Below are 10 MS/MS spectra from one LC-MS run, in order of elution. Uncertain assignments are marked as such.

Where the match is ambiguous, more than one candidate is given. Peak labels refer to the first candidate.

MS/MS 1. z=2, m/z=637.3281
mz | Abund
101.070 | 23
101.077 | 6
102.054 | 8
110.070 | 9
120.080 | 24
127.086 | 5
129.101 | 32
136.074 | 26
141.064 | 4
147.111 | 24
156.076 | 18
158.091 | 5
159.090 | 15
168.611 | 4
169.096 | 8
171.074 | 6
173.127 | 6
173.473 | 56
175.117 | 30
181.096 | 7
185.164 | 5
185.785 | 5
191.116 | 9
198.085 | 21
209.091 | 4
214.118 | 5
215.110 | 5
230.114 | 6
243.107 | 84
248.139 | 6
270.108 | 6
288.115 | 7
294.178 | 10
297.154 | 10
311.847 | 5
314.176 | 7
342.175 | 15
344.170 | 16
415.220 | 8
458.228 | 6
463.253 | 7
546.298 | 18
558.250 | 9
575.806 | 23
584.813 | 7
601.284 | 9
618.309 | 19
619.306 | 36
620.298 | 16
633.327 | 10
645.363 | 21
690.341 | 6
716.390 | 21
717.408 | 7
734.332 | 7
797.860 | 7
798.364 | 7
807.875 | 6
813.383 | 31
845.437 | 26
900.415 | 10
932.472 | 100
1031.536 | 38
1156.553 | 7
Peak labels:
932.472  y9
243.107  b2
1031.536  y10
175.117  y1
845.437  y8
101.070  a1
645.363  y6
546.298  y5
342.175  b3
558.250  b5
102.054  Imm-E
314.176  a3
288.115  int. SEA
458.228  y4-NH3
270.108  int. SEA-H2O
158.091  y1-NH3
215.110  a2
What it could be: {"(cam)-ANVSEAVANSVR": "70%"}

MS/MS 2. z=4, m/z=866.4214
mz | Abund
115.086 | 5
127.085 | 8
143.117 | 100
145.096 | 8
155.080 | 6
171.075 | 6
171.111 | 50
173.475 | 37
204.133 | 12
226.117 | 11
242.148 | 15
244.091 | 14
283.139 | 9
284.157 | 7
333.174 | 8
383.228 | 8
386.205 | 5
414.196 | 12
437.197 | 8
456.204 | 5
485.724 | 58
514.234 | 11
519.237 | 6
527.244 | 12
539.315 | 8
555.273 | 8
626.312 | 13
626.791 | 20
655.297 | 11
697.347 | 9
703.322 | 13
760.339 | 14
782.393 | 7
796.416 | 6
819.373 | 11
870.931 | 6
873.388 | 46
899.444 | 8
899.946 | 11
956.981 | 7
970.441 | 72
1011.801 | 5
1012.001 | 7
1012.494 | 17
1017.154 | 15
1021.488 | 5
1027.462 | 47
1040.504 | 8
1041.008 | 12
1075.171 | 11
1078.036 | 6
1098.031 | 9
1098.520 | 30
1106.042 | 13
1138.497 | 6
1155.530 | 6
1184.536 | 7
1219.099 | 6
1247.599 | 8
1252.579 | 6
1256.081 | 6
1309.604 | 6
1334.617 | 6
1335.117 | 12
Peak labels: none
What it could be: no confident match

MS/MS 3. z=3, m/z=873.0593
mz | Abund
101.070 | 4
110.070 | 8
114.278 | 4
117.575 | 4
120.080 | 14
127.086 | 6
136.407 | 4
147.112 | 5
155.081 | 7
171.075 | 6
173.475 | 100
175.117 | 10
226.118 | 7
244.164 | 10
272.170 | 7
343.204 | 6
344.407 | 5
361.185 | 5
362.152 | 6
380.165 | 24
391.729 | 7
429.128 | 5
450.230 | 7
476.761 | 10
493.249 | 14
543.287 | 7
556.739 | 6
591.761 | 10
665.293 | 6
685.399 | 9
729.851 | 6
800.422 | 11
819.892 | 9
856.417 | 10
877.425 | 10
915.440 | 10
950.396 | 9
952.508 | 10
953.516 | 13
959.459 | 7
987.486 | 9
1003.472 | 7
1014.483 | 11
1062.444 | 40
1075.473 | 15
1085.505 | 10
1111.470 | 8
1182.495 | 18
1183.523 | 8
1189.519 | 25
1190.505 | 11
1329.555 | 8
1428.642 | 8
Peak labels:
1189.519  y11
1182.495  b11
1075.473  y10
120.080  Imm-F
800.422  y8
591.761  b11 2+
915.440  y9
175.117  y1
1329.555  b12
1111.470  b10
1428.642  b13
543.287  y5
272.170  y2
665.293  b12 2+
343.204  y3
361.185  int. FVN
101.070  Imm-Q
What it could be: {"RPDQQQN(deam)GGEAFVNC(cam)DGTVAEAPR": "80%"}

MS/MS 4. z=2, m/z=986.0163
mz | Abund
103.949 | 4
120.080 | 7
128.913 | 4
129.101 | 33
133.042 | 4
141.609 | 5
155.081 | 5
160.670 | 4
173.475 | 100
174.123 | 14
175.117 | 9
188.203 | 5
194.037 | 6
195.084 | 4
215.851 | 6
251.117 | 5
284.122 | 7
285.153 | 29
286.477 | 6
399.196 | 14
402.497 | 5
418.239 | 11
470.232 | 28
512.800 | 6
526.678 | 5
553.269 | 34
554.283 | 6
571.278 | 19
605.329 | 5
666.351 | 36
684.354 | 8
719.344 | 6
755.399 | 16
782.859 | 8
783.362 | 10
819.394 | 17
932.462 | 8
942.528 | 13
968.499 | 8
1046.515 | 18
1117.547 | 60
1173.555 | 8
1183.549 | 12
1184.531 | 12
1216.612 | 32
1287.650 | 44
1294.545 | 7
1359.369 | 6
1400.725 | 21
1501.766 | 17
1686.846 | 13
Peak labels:
1117.547  y11
1287.650  y13
666.351  b6-H2O
553.269  b5-H2O
129.101  a1
1216.612  y12
285.153  b2
470.232  b4
1400.725  y14
571.278  b5
1046.515  y10
1501.766  y15
819.394  y8
755.399  b7
399.196  b3
1686.846  y17
418.239  y4
175.117  y1
684.354  b6
932.462  y9
What it could be: {"(cam)-VQNATLAVANITNADAATR": "75%"}

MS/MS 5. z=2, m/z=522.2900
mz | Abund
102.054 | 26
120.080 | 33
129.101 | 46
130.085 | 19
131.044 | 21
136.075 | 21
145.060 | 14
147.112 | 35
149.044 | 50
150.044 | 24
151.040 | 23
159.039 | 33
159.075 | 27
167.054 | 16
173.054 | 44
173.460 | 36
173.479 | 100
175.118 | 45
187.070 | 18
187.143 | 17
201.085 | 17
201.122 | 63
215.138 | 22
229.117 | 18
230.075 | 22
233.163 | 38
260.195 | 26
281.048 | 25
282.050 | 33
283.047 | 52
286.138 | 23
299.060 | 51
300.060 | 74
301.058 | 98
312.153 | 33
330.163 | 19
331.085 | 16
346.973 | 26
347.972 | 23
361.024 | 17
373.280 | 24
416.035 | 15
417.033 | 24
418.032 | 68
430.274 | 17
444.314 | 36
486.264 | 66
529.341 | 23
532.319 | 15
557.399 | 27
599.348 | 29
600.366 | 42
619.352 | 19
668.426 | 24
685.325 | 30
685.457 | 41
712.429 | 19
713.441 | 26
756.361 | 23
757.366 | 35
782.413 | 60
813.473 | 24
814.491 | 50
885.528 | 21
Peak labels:
814.491  y7
129.101  y1-H2O
685.457  y6
444.314  y4
147.112  y1
159.039  b1
557.399  y5
102.054  Imm-E
260.195  y2
373.280  y3
668.426  y6-NH3
230.075  b2
131.044  a1
885.528  y8
130.085  y1-NH3
What it could be: {"(carb)-DAEQIALLK": "85%"}
Modifications: carbamylation on the N-terminus
Calculated mass: 1042.5659 Da
From protein: Carboxypeptidase A1 (ROHU_007428, A0A498NWE3)

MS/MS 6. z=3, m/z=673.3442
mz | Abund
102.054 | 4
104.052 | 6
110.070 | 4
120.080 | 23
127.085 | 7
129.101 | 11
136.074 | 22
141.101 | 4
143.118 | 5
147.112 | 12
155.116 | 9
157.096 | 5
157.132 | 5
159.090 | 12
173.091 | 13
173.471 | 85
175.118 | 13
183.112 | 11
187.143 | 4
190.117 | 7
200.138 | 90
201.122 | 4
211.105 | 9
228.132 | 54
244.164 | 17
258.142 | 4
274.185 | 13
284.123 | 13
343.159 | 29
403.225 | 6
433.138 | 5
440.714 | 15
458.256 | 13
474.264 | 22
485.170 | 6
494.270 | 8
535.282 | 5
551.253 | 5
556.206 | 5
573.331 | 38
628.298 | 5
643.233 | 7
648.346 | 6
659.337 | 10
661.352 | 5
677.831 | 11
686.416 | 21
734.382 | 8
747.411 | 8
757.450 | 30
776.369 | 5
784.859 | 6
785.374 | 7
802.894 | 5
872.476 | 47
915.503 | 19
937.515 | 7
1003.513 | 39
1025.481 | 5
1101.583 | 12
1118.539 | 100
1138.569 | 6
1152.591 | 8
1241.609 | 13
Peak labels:
120.080  Imm-F
136.074  Imm-Y
440.714  y7 2+
274.185  y2
175.118  y1
129.101  a1
677.831  y11 2+
494.270  y4
734.382  y12 2+
1138.569  b9
802.894  y13 2+
628.298  y10 2+
157.096  b1
551.253  b4
110.070  Imm-H
258.142  a2
102.054  Imm-E
What it could be: {"(carb)-LEQHLVFLDDRDYGVR": "70%"}

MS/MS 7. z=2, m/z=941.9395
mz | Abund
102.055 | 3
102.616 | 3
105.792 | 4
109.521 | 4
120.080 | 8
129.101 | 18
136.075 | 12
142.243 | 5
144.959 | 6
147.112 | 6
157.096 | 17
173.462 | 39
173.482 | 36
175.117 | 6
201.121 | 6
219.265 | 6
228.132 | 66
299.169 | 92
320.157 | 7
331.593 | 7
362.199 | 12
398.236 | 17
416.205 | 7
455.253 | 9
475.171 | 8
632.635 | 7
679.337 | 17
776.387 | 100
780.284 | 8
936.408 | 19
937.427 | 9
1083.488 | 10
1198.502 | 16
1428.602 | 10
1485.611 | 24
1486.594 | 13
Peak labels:
776.387  y7
299.169  b3
228.132  b2
1485.611  y13
936.408  y8
129.101  a1
157.096  b1
398.236  b4
679.337  y6
1198.502  y10
136.075  Imm-Y
362.199  y3
1083.488  y9
1428.602  y12
455.253  b5
120.080  Imm-F
147.112  y1
102.055  Imm-E
What it could be: {"(carb)-IAAVGTEDFC(cam)PPGYNTK": "90%"}
Modifications: carbamylation on the N-terminus and carbamidomethylation on C10
Calculated mass: 1881.8567 Da

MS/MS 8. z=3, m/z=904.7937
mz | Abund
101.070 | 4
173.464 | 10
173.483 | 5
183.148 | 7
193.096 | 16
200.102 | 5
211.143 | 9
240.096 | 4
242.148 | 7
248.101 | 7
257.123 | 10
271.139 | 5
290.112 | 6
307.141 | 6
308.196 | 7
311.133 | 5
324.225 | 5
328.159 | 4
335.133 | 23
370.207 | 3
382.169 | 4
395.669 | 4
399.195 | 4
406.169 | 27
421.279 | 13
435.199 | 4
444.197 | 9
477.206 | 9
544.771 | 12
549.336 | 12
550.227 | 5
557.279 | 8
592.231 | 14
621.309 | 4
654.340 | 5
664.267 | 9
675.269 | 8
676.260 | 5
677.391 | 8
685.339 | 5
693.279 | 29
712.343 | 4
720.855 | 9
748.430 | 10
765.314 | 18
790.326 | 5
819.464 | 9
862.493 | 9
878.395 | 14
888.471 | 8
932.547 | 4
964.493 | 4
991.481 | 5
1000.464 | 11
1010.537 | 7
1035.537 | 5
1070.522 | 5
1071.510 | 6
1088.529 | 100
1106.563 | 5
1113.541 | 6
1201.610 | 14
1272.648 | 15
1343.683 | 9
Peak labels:
1088.529  y9
693.279  b6
406.169  b3
335.133  b2
765.314  y6
193.096  a1
1272.648  y11
592.231  b5
1201.610  y10
878.395  y7
421.279  int. PPLL
544.771  y9 2+
549.336  int. PPLLQ
1000.464  b9
257.123  int. QQ
211.143  int. PL
477.206  b4
664.267  y5
1343.683  y12
677.391  int. PPLLQQ
675.269  b6-H2O
242.148  int. LQ
183.148  int. PL-CO
308.196  int. PPL
1010.537  y18 2+
290.112  y2-NH3
1113.541  b10
307.141  y2
1071.510  y9-NH3
200.102  int. QA
271.139  int. QAA
1070.522  y9-H2O
991.481  y8
654.340  int. PLLTND
324.225  int. PLL
790.326  b7
550.227  y4
676.260  b6-NH3
435.199  y3
328.159  int. QQA
399.195  int. QQAA
101.070  Imm-Q
370.207  int. LQQ
What it could be: {"(cam)-YNAADTPPLLQQAALPLLTNDQC(cam)K": "70%"}

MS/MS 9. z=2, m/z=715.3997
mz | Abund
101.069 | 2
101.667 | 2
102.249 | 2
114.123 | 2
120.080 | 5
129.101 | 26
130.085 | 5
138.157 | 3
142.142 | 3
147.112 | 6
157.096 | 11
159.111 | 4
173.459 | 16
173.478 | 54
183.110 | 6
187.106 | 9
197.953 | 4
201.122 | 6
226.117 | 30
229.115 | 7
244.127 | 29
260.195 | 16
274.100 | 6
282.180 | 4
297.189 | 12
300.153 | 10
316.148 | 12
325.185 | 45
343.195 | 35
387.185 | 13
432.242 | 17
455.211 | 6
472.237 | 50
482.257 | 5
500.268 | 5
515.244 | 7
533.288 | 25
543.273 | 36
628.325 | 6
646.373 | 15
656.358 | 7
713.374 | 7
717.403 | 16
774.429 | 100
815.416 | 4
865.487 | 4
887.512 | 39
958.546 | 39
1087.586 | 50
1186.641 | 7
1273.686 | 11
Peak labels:
774.429  y8
472.237  b4
1087.586  y11
325.185  b3-H2O
958.546  y10
887.512  y9
543.273  b5
343.195  b3
226.117  b2-H2O
244.127  b2
129.101  a1
533.288  y5
432.242  y4
260.195  y2
717.403  y7
646.373  y6
387.185  int. SVEA
316.148  int. SVE
1273.686  y13
157.096  b1
300.153  int. VEA
187.106  int. SV
656.358  b6
229.115  int. VE
713.374  b7
147.112  y1
201.122  int. VE-CO
274.100  int. TGD
130.085  y1-NH3
159.111  int. SV-CO
What it could be: {"(carb)-LSVEALGALTGDLK": "90%"}
Modifications: carbamylation on the N-terminus
Calculated mass: 1428.7824 Da
From protein: creatine kinase (ROHU_021938, A0A498MSZ6)

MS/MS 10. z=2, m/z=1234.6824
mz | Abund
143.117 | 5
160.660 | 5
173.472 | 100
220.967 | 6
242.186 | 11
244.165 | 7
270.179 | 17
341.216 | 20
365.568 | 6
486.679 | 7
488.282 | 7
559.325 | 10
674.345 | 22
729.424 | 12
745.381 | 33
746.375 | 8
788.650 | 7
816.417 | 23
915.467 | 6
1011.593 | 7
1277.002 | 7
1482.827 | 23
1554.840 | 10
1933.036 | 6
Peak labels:
745.381  b7
816.417  b8
1482.827  y14
674.345  b6
341.216  b3
270.179  b2
729.424  y7
242.186  a2
559.325  b5
488.282  b4
244.165  y2
143.117  a1
What it could be: {"(cam)-IVAFADAAVAPIDFPIAPAFAVPK": "40%"}

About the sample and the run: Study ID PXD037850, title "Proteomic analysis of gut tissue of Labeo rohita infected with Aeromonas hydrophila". The analysed material came from Labeo rohita. Proteomic comparison of intestine tissue of Labeo rohita (rohu) infected with Aeromonas hydrophila versus PBS-injected controls, sampled 48 hours after challenge. Label-free discovery proteomics on four pooled samples per group, with targeted SRM validation. Sample conditions: material: intestine tissue; treatment: vehicle (PBS injection); time: 48 hours post infection. The protease used was trypsin. Fragmentation was carried out by HCD, with Orbitrap Fusion as the instrument.